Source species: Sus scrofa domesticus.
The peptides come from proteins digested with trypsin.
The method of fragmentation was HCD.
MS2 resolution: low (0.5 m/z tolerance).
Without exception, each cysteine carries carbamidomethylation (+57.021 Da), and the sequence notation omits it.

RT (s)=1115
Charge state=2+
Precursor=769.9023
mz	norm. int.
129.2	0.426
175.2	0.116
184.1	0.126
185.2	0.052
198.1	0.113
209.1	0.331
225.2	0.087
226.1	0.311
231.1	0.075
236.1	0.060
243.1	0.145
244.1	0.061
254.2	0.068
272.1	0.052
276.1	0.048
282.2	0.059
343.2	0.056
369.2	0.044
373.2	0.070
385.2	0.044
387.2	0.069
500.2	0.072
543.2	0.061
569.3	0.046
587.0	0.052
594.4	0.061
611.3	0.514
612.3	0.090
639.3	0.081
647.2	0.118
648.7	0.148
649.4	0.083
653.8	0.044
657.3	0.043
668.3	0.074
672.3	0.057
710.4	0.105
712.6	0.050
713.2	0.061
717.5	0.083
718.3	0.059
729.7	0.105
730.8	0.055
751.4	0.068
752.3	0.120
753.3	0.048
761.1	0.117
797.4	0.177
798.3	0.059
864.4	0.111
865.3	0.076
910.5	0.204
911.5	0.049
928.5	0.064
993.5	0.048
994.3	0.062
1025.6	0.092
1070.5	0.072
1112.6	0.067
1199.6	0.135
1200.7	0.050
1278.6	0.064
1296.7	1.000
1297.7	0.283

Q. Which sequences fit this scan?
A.
1. NKPSSDLSVPGNPAR (near certain, 99%)

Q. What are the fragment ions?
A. 175.2 (y1), 343.2 (y3), 611.3 (y6), 710.4 (y7), 797.4 (y8), 910.5 (y9), 1112.6 (y11), 1199.6 (y12), 1296.7 (y13), 243.1 (b2), 928.5 (b9), 594.4 (y6-NH3), 1278.6 (y13-H2O), 225.2 (b2-H2O), 226.1 (b2-NH3), 1025.6 (y10 or b10), 761.1 (parent-H2O 2+), 798.3 (y8 isotope), 1200.7 (y12 isotope), 1297.7 (y13 isotope)

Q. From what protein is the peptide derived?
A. Protein kinase C and casein kinase substrate in neurons 2 (PACSIN2, A0A8D1LYW3), residues 339 to 353; the same sequence is also encoded elsewhere (other genes: 1).